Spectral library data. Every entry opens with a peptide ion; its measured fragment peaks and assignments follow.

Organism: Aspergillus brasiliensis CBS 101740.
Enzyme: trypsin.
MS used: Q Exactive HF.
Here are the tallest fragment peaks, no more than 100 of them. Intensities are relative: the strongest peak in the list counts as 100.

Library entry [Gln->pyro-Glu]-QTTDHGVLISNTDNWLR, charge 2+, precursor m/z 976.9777
175.12 <32> [y1]
422.07 <10>
469.72 <12>
520.22 <11>
538.22 <53> [a5]
566.22 <60> [b5]
588.32 <55> [y4]
623.24 <90> [b6]
694.31 <33> [a7]
722.31 <98> [b7]
723.30 <24>
762.90 <18> [y13++]
763.39 <19> [y13++ 13C]
772.87 <10>
804.40 <15> [y6]
835.39 <66> [b8]
837.38 <9>
839.36 <9>
918.42 <12>
919.44 <12>
936.45 <14>
938.44 <15>
948.47 <35> [b9]
956.45 <14>
959.95 <10>
967.96 <32> [prec-H2O++]
1005.47 <100> [y8]
1035.51 <10> [b10]
1069.52 <13>
1118.57 <60>
1119.55 <34>
1182.61 <10>
1231.38 <10>
1231.64 <97> [y10]
1330.70 <24> [y11]
1387.74 <89> [y12]
1389.76 <12>
1479.70 <10>
1758.09 <11>
Chance of being right: 0.99

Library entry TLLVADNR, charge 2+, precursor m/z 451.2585
62.68 <2>
63.10 <2>
70.07 <6>
70.61 <2>
72.08 <8> [imm. V]
74.06 <4> [a1]
77.85 <2>
81.59 <2>
86.10 <31> [imm. L/I]
86.25 <2>
96.10 <2>
101.07 <6>
107.75 <2>
110.07 <3>
112.09 <3> [imm. R-NH3]
114.16 <2>
115.09 <2>
120.08 <4>
121.63 <2>
129.10 <6>
130.09 <2>
136.08 <2>
143.12 <4>
155.36 <2>
159.09 <2>
175.12 <9> [y1]
185.16 <12> [int(LV-CO)]
187.14 <100> [a2]
199.18 <4>
201.12 <2>
213.16 <4> [int(LV)]
215.14 <54> [b2]
272.13 <5> [y2-NH3]
272.17 <2>
286.64 <2>
289.16 <38> [y2]
328.22 <7> [b3]
344.06 <2>
404.19 <4> [y3]
419.68 <2>
428.68 <4>
458.20 <2> [y4-NH3]
468.82 <2>
475.23 <27> [y4]
572.28 <4>
574.29 <33> [y5]
687.38 <39> [y6]
790.08 <2>
Chance of being right: 0.99